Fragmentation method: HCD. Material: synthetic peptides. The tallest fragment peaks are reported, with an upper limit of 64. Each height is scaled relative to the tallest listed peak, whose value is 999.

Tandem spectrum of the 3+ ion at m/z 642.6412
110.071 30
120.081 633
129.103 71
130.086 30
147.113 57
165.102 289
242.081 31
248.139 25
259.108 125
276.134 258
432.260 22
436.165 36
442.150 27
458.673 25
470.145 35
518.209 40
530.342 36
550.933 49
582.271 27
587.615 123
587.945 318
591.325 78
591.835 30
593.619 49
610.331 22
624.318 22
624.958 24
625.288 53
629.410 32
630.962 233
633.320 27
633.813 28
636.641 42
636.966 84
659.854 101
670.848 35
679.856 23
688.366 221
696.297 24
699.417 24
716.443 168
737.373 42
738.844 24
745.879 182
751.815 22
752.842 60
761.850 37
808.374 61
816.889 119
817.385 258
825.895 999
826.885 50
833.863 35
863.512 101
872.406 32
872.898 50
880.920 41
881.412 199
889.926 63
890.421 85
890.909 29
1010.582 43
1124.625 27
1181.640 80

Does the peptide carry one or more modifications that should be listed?
Yes, this peptide carries carbamidomethylation on C3.

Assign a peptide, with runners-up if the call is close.
FQC(cam)DGHGNFFSVRNLK (99%)

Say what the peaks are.
147.113 y1
530.342 y4
629.410 y5
716.443 y6
863.512 y7
432.260 y7^2+
1010.582 y8
1124.625 y9
1181.640 y10
591.325 y10^2+
659.854 y11^2+
688.366 y12^2+
745.879 y13^2+
825.895 y14^2+
550.933 y14^3+
889.926 y15^2+
593.619 y15^3+
276.134 b2
436.165 b3
458.673 b8^2+
833.863 b14^2+
129.103 y1-H2O
130.086 y1-NH3
699.417 y6-NH3
679.856 y12-NH3^2+
737.373 y13-NH3^2+
816.889 y14-H2O^2+
817.385 y14-NH3^2+
880.920 y15-H2O^2+
259.108 b2-NH3
248.139 a2
636.641 parent-H2O^3+
636.966 parent-NH3^3+
470.145 internal-C(cam)DGH
110.071 imm(H)
120.081 imm(F)
890.421 y15^2+ isotope